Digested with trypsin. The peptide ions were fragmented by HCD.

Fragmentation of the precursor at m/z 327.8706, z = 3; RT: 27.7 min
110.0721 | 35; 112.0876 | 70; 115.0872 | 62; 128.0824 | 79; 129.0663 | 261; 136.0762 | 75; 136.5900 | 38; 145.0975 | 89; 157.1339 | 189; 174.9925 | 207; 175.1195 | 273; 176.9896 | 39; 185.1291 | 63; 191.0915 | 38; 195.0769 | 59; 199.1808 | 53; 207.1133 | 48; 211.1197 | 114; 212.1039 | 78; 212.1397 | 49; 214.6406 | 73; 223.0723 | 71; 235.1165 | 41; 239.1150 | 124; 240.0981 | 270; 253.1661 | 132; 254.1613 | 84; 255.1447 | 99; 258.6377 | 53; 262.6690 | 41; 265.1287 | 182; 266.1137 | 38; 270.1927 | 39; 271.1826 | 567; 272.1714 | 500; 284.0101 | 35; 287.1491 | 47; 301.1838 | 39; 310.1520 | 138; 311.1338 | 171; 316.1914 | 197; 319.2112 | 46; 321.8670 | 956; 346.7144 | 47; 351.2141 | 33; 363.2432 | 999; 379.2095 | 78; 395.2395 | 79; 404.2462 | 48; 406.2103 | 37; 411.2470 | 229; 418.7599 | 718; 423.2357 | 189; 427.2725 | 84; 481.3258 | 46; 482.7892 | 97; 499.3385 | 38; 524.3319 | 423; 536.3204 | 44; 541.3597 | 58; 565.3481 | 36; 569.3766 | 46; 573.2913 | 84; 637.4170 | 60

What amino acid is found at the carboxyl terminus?
R = arginine.

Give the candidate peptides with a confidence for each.
QQALLRPR
Est. probability: 0.99

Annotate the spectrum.
y1 = 175.12; y2 = 272.17; y2++ = 136.59; y3++ = 214.64; y4 = 541.36; y4++ = 271.18; y6++ = 363.24; y7++ = 427.27; b7++ = 404.25; y2-H2O = 254.16; y2-NH3 = 255.14; y3-NH3 = 411.25; y4-NH3 = 524.33; y4-NH3++ = 262.67; y5-NH3 = 637.42; y5-NH3++ = 319.21; y7-NH3++ = 418.76; b2-H2O = 239.12; b2-NH3 = 240.10; b3-H2O = 310.15; b3-NH3 = 311.13; b4-H2O = 423.24; b5-H2O = 536.32; b6-H2O++ = 346.71; b7-H2O++ = 395.24; prec-H2O+++ = 321.87; int AL-CO = 157.13; int AL = 185.13; int LR = 270.19; immonium R-NH3 = 112.09